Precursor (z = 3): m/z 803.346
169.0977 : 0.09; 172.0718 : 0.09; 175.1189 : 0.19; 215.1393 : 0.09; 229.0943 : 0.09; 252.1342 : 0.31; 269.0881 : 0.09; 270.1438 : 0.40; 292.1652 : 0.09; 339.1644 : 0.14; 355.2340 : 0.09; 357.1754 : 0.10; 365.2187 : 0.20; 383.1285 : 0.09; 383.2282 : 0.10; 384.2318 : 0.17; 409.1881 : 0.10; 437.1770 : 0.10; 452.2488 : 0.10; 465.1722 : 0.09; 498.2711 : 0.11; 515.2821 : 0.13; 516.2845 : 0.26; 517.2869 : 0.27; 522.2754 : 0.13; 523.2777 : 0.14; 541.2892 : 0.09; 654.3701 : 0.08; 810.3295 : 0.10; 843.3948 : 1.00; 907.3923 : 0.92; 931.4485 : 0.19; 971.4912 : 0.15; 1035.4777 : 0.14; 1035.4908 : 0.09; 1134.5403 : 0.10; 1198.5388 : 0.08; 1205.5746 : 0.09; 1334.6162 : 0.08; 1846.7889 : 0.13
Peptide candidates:
1. GNNNVM[Oxidation]SNYEAYKPSTGAM[Oxidation]GDR | good, 90%
Modifications: oxidation on M6 and oxidation on M19
Monoisotopic mass: 2407.0169 Da
Matched intensity: 40%
Taxon: Homo sapiens
Residues the ladder does not order: G1-N2, N3-A11, S15-D21
Ions assigned:
843.39	y9-64
907.39	y9
175.12	y1
971.49	y10-64
810.33	y8
172.07	b2
383.13	b4-17
269.09	b3-17
1035.49	y10
1198.54	y11

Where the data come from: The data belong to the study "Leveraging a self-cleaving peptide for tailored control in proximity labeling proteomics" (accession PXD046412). This one is from Homo sapiens. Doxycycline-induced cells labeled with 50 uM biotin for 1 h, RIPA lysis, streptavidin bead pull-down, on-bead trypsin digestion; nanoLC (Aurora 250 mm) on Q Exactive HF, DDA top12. Experimental condition: material: cells; extract: streptavidin pull-down of biotinylated proteins. Cleavage enzyme: trypsin. The instrument was Q Exactive HF. Where isotope peaks gave a fragment's charge, it was converted to its singly charged m/z.